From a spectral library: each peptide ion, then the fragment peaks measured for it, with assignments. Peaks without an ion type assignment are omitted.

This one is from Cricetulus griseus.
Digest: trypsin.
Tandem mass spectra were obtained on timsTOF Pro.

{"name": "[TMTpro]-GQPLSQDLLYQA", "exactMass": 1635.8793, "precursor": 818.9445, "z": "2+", "msms": [[101.071, 2, "immonium Q"], [136.076, 100, "immonium Y"], [229.119, 1, "internal DL"], [292.129, 3, "internal YQ"], [362.238, 2, "b1"], [477.240, 1, "y4-NH3"], [490.293, 44, "b2"], [541.260, 17, "internal PLSQD"], [654.346, 2, "internal PLSQDL"], [672.438, 6, "a4"], [700.428, 57, "b4"], [769.462, 1, "b5-H2O"], [787.461, 26, "b5"], [809.941, 1, "precursor-H2O^2"], [897.506, 2, "b6-H2O"], [915.523, 7, "b6"], [1012.536, 9, "b7-H2O"], [1030.551, 64, "b7"], [1050.526, 1, "y9"], [1143.630, 23, "b8"], [1256.719, 12, "b9"]]}
Conf.: almost certain, 99%